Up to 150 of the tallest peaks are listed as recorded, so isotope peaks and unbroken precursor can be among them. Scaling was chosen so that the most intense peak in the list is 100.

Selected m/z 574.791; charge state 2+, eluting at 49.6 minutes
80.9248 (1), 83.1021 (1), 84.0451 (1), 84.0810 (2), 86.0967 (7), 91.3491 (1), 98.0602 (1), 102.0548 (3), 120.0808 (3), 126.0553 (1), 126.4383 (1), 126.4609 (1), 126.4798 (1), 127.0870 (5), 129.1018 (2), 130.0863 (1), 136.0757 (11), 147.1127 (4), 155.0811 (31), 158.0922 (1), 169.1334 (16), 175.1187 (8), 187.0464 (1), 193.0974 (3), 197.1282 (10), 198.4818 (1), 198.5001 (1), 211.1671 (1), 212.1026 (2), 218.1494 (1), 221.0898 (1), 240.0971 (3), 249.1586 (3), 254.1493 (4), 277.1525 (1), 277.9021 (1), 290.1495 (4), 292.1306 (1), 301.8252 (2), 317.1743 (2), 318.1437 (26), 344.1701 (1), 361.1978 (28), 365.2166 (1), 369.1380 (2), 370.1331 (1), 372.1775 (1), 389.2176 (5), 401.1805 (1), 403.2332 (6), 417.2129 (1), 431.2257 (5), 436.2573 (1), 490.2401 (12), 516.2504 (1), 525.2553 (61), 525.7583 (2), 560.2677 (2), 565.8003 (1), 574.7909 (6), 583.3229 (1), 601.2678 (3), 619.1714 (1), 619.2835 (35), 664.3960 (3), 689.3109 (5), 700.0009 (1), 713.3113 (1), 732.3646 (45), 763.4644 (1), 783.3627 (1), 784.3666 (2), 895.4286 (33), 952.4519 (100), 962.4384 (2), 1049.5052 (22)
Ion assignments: 952.45 y7, 525.26 y8 2+, 732.36 y5, 619.28 y4, 895.43 y6, 155.08 int(PG), 361.20 y2, 318.14 int(PGY), 1049.51 y8, 169.13 a2, 490.24 y3, 136.08 Y immonium, 197.13 b2, 175.12 y1, 86.10 L/I immonium, 574.79 p 2+, 689.31 int(PGYLEE), 431.23 int(PGYL), 127.09 int(PG-CO), 389.22 a4, 254.15 b3, 193.10 int(GY-CO), 249.16 int(YL-CO), 102.05 E immonium, 601.27 y4-H2O, 525.76 y8 2+ isotope, 560.27 int(PGYLE), 344.17 y2-NH3, 158.09 y1-NH3, 277.15 int(YL), 84.05 E-H2O immonium, 221.09 int(GY), 372.18 int(LEE), 516.25 y8-H2O 2+, 417.21 b4
Match: VPGYLEEWR, 0.99
Chemical formula: C54H77N13O15 | Theoretical neutral mass: 1147.5662 Da | Share of listed intensity explained: 89% | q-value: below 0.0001 | Species: Sordaria macrospora | Residues the ladder does not order: none

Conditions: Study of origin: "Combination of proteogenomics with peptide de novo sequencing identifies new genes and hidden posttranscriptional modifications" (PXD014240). Source species: Sordaria macrospora. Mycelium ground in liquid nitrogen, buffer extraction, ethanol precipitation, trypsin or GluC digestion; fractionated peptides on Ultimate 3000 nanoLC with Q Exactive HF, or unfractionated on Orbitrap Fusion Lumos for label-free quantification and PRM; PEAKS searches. Experimental condition: strain: R19027 (wild type); genotype: wild type; genome: PRJNA391581; material: mycelium; time: 7 days; medium: BMM liquid medium; method: trypsin digestion, pH 8. The peptides result from digestion with trypsin.